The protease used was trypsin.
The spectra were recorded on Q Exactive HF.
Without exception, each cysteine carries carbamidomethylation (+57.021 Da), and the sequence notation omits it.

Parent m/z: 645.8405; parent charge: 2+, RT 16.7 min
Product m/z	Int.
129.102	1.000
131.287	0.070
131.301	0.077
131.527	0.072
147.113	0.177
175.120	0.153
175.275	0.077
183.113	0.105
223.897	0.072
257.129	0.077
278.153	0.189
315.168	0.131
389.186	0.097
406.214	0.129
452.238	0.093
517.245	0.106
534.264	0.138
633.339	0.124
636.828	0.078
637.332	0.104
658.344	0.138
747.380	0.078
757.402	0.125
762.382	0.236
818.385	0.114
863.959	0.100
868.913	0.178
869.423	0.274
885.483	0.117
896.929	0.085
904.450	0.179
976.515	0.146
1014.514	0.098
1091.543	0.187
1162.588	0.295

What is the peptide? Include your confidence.
KADTIEVQQMK
Estimated confidence: almost certain

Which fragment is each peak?
y1 at 147.11 | y2 at 278.15 | y3 at 406.21 | y4 at 534.26 | y5 at 633.34 | y6 at 762.38 | y8 at 976.52 | y9 at 1091.54 | y10 at 1162.59 | b3 at 315.17 | b6 at 658.34 | b7 at 757.40 | b8 at 885.48 | y1-H2O at 129.10 | y3-NH3 at 389.19 | y4-NH3 at 517.25 | b2-NH3 at 183.11 | p-H2O++ at 636.83 | p-NH3++ at 637.33